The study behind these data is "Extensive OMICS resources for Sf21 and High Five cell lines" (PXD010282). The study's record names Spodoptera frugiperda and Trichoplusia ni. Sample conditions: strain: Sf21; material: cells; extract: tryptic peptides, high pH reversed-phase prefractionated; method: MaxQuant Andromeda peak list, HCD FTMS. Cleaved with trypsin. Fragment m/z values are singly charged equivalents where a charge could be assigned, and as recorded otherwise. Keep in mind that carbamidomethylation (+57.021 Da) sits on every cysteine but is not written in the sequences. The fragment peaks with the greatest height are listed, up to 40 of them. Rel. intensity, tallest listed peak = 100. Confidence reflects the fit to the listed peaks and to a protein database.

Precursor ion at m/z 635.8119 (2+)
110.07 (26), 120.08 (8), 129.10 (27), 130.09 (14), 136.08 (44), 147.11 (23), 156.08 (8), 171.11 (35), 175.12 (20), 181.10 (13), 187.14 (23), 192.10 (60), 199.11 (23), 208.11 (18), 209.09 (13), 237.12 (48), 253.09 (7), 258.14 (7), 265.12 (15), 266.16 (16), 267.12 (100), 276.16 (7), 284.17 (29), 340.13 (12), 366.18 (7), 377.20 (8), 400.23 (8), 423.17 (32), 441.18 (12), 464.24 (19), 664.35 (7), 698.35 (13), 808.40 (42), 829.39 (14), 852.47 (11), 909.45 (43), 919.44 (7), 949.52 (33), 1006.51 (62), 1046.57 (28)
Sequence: YTPTGSTVSTEK (confidence 99%)
Calculated monoisotopic mass: 1269.6089 Da
Precursor error: +0.3 ppm
Share of listed intensity explained: 39%
Bonds covered: 8 of 11
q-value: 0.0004
Residues the ladder does not order: Y1-T2, G5-S6, T7-V8
Assignments:
* 129.10 = y1-H2O
* 130.09 = y1-NH3
* 136.08 = immonium Y
* 147.11 = y1
* 237.12 = a2
* 258.14 = y2-H2O
* 265.12 = b2
* 276.16 = y2
* 377.20 = y3
* 464.24 = y4
* 664.35 = y6
* 808.40 = y8
* 909.45 = y9
* 1006.51 = y10